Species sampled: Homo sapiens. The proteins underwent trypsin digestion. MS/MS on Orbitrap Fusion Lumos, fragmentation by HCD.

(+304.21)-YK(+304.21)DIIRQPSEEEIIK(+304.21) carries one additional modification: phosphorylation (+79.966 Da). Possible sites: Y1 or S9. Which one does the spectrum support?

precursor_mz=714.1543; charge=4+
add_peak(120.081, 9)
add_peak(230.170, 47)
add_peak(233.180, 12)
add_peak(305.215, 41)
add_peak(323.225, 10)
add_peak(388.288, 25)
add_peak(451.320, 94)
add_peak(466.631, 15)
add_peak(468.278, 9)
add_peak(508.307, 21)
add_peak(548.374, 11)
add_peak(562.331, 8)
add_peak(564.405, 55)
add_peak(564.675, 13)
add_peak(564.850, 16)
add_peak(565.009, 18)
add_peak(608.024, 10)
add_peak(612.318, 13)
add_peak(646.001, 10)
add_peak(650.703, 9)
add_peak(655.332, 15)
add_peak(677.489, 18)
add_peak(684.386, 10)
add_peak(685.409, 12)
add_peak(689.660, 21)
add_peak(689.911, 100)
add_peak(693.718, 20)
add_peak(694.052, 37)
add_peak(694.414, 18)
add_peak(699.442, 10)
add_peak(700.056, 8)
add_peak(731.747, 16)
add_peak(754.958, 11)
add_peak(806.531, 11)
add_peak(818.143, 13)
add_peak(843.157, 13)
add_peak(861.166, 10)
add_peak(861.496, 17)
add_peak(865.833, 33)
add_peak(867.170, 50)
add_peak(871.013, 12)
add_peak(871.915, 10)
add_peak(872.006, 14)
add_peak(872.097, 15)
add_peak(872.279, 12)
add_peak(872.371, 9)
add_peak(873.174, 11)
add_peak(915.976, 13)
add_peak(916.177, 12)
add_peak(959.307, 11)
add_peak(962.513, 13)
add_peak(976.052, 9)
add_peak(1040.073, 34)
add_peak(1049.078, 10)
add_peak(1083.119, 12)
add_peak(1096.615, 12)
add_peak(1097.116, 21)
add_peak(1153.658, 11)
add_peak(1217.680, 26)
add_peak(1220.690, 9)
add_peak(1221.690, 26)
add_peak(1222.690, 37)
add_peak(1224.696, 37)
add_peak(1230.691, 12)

On the basis of b6^3+ at 466.631, b3^2+ at 508.307 and b4^2+ at 564.850, the site that fits is S9, not Y1. S9 bears the modification, and the peptide is (+304.21)-YK(+304.21)DIIRQPS(+79.97)EEEIIK(+304.21).

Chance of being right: 99%
Ions assigned: 305.215 intact tag, 451.320 y1, 466.631 b6^3+, 468.278 b1, 508.307 b3^2+, 564.405 y2, 564.850 b4^2+, 677.489 y3, 689.660 prec-H3PO4^4+, 699.442 b6^2+, 754.958 b7-NH3^2+, 806.531 y4, 871.013 y12-H3PO4^2+, 1040.073 b12-H3PO4^2+, 1096.615 b13-H3PO4^2+, 1097.116 b13-H3PO4^2+ M+1, 1230.691 y8-H3PO4